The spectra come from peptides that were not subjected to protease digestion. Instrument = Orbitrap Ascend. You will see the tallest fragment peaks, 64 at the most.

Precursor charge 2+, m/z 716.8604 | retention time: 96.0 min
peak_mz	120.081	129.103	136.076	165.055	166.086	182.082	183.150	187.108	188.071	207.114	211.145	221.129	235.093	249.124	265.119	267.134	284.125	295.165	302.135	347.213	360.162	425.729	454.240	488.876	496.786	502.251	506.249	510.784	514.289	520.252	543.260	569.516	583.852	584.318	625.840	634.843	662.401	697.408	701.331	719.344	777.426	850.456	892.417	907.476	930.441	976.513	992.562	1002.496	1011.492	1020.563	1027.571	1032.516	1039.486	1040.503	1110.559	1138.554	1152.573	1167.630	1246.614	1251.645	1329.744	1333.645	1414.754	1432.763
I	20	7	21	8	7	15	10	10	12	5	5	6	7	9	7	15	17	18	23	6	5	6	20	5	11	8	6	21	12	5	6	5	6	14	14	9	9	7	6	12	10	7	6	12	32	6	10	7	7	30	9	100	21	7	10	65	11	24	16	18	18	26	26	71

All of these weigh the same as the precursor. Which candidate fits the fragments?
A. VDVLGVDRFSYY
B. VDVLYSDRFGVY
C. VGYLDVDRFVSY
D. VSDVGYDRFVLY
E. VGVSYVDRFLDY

D, which is VSDVGYDRFVLY. Ion matches (b and y): 3 for A, 4 for B, 3 for C, 13 for D and 3 for E.

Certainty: 99%
Matched peaks: 1032.516 = y8, 1138.554 = b10, 1333.645 = y11, 302.135 = b3, 1039.486 = b9, 136.076 = immonium Y, 120.081 = immonium F, 1251.645 = b11, 295.165 = y2, 284.125 = b3-18, 1246.614 = y10, 182.082 = y1, 1110.559 = a10, 187.108 = b2, 697.408 = y5, 1011.492 = a9, 892.417 = b8, 520.252 = b9^2
Likely co-fragmented peptide: ISRHNIEGIFTF (2+, m/z 717.38): 166.086 = y1, 267.134 = y2, 850.456 = b7, 907.476 = b8, 1020.563 = b9, 1167.630 = b10